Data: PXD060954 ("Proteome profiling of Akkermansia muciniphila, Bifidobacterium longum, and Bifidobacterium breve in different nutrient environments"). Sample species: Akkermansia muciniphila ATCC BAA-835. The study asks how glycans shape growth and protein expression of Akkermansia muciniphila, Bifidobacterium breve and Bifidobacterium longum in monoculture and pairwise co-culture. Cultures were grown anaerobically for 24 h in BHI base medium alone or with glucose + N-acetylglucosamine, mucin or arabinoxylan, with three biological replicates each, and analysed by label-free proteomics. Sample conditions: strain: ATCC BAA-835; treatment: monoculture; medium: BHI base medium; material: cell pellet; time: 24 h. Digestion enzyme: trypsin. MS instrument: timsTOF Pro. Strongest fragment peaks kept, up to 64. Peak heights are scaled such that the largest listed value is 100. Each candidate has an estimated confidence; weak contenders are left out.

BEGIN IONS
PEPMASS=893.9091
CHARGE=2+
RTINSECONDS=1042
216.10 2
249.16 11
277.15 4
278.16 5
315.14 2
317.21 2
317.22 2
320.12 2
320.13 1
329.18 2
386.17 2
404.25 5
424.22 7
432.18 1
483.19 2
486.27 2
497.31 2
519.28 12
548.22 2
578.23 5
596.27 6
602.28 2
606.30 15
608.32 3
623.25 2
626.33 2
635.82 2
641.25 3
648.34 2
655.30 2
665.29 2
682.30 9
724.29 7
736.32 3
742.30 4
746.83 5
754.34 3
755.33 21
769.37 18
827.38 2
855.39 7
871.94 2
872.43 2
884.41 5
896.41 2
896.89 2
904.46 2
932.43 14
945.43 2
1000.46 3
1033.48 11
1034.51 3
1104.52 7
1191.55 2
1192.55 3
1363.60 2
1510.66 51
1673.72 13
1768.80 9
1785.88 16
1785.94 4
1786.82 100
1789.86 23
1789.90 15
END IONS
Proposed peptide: IYFGDSATYYSN[Deamidated]SGLK
Confidence: confident
Elemental formula: C82H115N17O28; Calculated mass: 1785.8097 Da; Error: -3.4 ppm; Intensity explained: 65%; Backbone bonds with an ion: 12 of 15; Source protein: PEP-CTERM protein-sorting domain-containing protein (Amuc_0990, B2UQT4); Location: 153-168; Species: Akkermansia muciniphila; Observed mass: 1785.804 Da; Stretches of unproven order: G4-D5, G14-K16
Annotated peaks: 1786.82 (precursor), 1510.66 (y14), 769.37 (y7), 606.30 (y6), 932.43 (y8), 1673.72 (y15), 519.28 (y5), 1033.48 (y9), 249.16 (a2), 682.30 (y13 2+), 1104.52 (y10), 855.39 (b8), 424.22 (b3), 596.27 (b5), 746.83 (y14-H2O 2+), 404.25 (y4), 277.15 (b2), 736.32 (b7-H2O), 1192.55 (y11 M+1), 754.34 (b7), 317.22 (y3), 1191.55 (y11), 483.19 (YFGD internal), 665.29 (b6-H2O), 1363.60 (y13)